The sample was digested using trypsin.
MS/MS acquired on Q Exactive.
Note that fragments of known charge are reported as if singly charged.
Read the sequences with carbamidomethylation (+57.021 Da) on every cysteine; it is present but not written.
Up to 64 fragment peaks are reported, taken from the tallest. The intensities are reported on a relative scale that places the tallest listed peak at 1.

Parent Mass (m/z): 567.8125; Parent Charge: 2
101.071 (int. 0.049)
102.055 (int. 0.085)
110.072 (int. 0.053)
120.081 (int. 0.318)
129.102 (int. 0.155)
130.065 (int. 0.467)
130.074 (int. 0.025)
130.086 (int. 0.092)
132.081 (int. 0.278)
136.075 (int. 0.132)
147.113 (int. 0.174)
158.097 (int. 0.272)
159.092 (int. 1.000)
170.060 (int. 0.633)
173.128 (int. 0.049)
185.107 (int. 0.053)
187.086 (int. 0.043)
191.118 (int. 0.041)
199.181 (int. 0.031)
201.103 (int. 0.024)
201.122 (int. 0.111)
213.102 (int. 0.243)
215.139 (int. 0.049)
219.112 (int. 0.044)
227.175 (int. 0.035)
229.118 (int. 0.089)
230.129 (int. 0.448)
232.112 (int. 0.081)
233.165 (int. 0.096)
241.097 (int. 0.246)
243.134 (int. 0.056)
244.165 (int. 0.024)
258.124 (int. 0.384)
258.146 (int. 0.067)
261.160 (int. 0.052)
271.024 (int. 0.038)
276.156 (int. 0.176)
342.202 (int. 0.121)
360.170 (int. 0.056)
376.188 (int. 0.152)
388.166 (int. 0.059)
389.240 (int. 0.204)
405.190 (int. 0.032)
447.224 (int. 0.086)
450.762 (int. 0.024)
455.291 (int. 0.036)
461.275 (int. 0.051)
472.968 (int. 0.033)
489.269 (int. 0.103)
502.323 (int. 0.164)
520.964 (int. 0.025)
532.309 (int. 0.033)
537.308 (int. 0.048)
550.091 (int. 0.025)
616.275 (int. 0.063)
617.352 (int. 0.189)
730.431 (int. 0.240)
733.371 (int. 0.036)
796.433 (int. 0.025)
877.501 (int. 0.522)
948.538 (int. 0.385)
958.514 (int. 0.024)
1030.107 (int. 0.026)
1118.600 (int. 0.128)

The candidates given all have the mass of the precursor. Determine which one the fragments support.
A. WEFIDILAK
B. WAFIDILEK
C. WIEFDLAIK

B = WAFIDILEK. Matched b and y ions per candidate: 2 for A, 10 for B and 2 for C.

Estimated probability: 99%
Ions assigned: 102.055 = Imm-E, 120.081 = Imm-F, 129.102 = y(1)-H2O, 130.086 = y(1)-NH3, 147.113 = y(1), 159.092 = Imm-W, 191.118 = int AF-CO, 199.181 = int IL-CO, 201.122 = int ID-CO, 215.139 = int LE-CO, 219.112 = int AF, 227.175 = int IL, 229.118 = int ID, 230.129 = a(2), 233.165 = int FI-CO, 243.134 = int LE, 258.124 = b(2), 258.146 = y(2)-H2O, 261.160 = int FI, 276.156 = y(2), 342.202 = int IDI, 376.188 = int FID, 389.240 = y(3), 405.190 = b(3), 447.224 = int AFID, 489.269 = int FIDI, 502.323 = y(4), 617.352 = y(5), 730.431 = y(6), 877.501 = y(7), 948.538 = y(8)